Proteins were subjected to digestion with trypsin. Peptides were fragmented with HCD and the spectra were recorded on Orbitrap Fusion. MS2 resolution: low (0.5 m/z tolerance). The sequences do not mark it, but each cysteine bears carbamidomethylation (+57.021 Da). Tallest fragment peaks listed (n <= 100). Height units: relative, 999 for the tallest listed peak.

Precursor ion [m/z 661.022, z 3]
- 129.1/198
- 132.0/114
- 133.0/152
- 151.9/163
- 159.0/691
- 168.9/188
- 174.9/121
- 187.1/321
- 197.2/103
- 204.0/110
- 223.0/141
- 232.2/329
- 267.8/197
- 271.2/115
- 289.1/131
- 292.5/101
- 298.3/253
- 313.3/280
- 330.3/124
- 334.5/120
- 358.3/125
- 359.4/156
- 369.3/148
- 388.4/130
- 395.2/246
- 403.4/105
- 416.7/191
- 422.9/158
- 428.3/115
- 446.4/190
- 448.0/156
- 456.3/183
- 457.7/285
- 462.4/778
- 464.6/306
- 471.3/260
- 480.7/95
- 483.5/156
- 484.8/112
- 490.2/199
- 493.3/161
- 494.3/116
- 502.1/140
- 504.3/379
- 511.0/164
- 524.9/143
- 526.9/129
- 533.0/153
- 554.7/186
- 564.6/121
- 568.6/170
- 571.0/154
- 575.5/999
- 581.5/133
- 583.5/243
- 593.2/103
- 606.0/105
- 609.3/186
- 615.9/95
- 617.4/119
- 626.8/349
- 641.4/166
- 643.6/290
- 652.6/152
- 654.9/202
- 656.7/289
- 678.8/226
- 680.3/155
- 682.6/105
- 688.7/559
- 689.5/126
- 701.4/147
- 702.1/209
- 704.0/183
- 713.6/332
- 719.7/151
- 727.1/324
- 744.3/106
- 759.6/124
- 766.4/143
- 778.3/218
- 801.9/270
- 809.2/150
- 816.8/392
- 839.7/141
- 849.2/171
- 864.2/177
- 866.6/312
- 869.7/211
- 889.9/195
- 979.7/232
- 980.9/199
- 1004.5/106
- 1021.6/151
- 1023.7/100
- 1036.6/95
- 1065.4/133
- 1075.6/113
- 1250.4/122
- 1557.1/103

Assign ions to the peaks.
[(232.2, "y2 +GR"), (462.4, "y4 +TE"), (575.5, "y5 +L"), (688.7, "y6 +L"), (816.8, "y7 +Q"), (502.1, "y8++ +W"), (581.5, "b6"), (866.6, "b9 +VEG"), (979.7, "b10 +L"), (583.5, "b11++ +W"), (704.0, "b13++ +QL"), (159.0, "imm. W")]

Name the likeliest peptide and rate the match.
1. LPGAQNVEGLWQLLTEGR (secure, 99%)

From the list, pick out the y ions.
y2, y4, y5, y6, y7 and y8.

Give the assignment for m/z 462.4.
At m/z 462.4 the ion is y4, which denotes the last 4 residues (TEGR), charge 1+.